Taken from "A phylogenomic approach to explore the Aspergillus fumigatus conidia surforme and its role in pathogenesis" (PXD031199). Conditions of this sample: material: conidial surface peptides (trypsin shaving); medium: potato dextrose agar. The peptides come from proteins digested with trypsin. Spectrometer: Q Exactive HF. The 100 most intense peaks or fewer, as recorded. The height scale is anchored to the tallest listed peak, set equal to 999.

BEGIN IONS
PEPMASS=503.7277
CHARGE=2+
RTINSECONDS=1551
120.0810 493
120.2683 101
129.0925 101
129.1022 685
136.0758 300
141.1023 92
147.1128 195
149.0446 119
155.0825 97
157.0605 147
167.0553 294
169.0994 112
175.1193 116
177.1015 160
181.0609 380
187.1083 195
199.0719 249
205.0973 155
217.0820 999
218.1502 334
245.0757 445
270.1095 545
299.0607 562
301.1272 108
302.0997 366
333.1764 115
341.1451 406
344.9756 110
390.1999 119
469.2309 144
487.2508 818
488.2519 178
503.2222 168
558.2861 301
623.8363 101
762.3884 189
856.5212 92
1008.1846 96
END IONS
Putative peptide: DEGFAPGDAK
Reliability: 99%
Elemental formula: C43H63N11O17; Monoisotopic mass: 1005.4403 Da; Error: +0.5 ppm; Share of listed intensity explained: 65%; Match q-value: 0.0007; Stretches of unproven order: D1-E2
Peak assignments: 120.0810: F immonium; 129.1022: y1-H2O; 147.1128: y1; 155.0825: internal PG; 177.1015: internal GF-CO; 205.0973: internal GF; 217.0820: a2; 218.1502: y2; 245.0757: b2; 270.1095: internal PGD; 302.0997: b3; 333.1764: y3; 341.1451: internal APGD; 390.1999: y4; 487.2508: y5; 488.2519: y5 isotope; 558.2861: y6; 762.3884: y8